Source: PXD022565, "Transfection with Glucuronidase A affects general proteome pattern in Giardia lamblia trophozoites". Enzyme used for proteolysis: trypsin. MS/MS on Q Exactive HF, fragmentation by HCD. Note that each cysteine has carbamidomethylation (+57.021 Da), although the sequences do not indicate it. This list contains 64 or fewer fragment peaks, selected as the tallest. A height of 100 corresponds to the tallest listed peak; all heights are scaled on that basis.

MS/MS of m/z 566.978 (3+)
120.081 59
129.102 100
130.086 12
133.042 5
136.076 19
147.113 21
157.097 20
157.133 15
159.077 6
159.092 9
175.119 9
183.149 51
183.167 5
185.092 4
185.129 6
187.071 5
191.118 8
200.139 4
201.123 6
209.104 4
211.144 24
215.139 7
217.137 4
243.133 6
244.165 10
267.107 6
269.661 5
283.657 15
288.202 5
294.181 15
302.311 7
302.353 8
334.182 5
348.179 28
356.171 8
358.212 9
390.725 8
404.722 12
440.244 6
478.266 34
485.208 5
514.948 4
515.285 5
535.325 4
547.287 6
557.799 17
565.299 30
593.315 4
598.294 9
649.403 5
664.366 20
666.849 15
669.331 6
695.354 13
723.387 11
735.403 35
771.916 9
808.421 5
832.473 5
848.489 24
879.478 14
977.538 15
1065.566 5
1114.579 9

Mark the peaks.
y1 +K: 147.113
y2 +F: 294.181
y4 +PS: 478.266
y5 +S: 565.299
y6 +V: 664.366
y7 +A: 735.403
y8 +L: 848.489
y9 +E: 977.538
y10 +H: 1114.579
y10 2+: 557.799
y11 2+ +A: 593.315
y12 2+ +F: 666.849
y13 2+ +L: 723.387
y14 2+ +P: 771.916
y14 3+: 514.948
b2 +GV: 157.097
y1-NH3: 130.086
y5-H2O: 547.287
a2: 129.102
internal-LA-CO: 157.133
internal-PL-CO: 183.149
internal-SP: 185.092
internal-LA: 185.129
internal-AH: 209.104
internal-PL: 211.144
internal-EL-CO: 215.139
internal-EL: 243.133
internal-HE: 267.107
internal-FAH: 356.171
internal-PLF: 358.212
internal-PLFAHE: 695.354
immonium F: 120.081
y14 3+ isotope: 515.285

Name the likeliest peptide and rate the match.
GVPLFAHELAVSPSFK (prob. 0.99)